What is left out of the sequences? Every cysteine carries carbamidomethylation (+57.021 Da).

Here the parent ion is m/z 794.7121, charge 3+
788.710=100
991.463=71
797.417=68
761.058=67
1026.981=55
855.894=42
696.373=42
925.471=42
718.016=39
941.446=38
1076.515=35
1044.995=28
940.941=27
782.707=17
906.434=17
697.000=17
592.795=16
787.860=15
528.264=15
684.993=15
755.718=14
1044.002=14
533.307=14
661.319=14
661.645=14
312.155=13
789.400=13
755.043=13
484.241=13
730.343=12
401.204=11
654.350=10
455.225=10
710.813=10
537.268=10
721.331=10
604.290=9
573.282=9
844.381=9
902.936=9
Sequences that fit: {"ETVATAVHDFEQEQTYTEKR": "near certain, 99%"}
Modified residues: none | Molecular formula: C102H156N28O38 | Matched intensity: 67% | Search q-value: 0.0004 | Neutral mass: 2381.114 Da | Stretches of unproven order: E1-T2, H8-E13, T17-R20
Identified fragments: b3-H2O at 312.155, b4 at 401.204, b5-H2O at 484.241, y4 at 533.307, b6 at 573.282, b7-H2O at 654.350, y17+++ at 684.993, y5 at 696.373, y18+++ at 718.016, y11-NH3++ at 721.331, precursor-H2O+++ at 788.710, y6 at 797.417, y13++ at 855.894, b9-H2O at 906.434, y7 at 925.471, y15++ at 940.941, y15++ M+1 at 941.446, y16++ at 991.463, y17++ at 1026.981, y18++ at 1076.515

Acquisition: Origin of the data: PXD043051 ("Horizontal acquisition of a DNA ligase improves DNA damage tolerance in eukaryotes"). The sample was sourced from Adineta vaga. The sample: material: whole animal soluble protein extract. Protein cleavage by trypsin. Data acquired on timsTOF Pro.